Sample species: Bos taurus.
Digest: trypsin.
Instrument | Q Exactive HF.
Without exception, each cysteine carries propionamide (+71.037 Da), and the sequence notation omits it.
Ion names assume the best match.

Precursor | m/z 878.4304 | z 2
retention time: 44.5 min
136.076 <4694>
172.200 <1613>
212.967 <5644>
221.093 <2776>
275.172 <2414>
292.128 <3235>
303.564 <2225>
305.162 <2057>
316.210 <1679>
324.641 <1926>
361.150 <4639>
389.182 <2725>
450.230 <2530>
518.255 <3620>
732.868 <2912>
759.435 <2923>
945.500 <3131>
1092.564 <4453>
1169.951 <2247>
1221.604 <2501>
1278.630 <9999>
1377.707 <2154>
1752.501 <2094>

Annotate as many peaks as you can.
immonium Y (136.08), b2 (221.09), y2 (275.17), b3 (292.13), b4-H2O (361.15), y4 (518.26), y13++ (732.87), y6 (759.44), y8 (945.50), y9 (1092.56), y10 (1221.60), y11 (1278.63), y12 (1377.71)

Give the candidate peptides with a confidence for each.
YGASVGEFADKLNEQK, probability 0.99

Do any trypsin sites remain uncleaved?
The chain stayed uncut after K11, which makes 1.